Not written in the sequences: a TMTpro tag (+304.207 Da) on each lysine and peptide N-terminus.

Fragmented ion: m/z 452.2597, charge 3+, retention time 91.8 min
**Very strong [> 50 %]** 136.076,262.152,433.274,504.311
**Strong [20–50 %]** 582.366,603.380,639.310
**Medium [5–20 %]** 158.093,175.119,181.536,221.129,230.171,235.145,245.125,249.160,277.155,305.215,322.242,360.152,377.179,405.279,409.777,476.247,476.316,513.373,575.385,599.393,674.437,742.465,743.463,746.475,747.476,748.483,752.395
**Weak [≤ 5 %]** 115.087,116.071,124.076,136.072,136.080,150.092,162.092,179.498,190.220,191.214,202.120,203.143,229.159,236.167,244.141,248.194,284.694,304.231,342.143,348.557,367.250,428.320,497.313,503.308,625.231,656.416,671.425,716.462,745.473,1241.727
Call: QAVLYVDSR (very high, 99%)
Modified residues: only the fixed ones | Molecular formula: C54[13C]7H100N14[15N]2O18 | Calculated monoisotopic mass: 1353.7577 Da | Bonds covered: 8 of 8 | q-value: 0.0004 | Source protein: Ketimine reductase mu-crystallin (Crym, O54983) | Protein positions: 242-250 | Measured neutral mass: 1353.757 Da | Stretches of unproven order: none
Labelled peaks:
m/z 175.119: y1
m/z 262.152: y2
m/z 377.179: y3
m/z 476.247: y4
m/z 639.310: y5
m/z 752.395: y6
m/z 433.274: b1
m/z 504.311: b2
m/z 603.380: b3
m/z 716.462: b4
m/z 158.093: y1-NH3
m/z 244.141: y2-H2O
m/z 245.125: y2-NH3
m/z 360.152: y3-NH3
m/z 405.279: a1
m/z 476.316: a2
m/z 575.385: a3
m/z 249.160: int. LY-CO
m/z 277.155: int. LY
m/z 136.076: imm. Y
m/z 305.215: whole tag

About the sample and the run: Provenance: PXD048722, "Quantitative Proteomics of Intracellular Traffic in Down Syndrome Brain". In terms of species, the sample is from Mus musculus. Sample details: strain: Ts65Dn x B6C3F1 offspring; material: cerebral cortex synaptic fraction; extract: Triton-insoluble synaptic fraction. Digestion protease: trypsin. Data were collected on Orbitrap Fusion.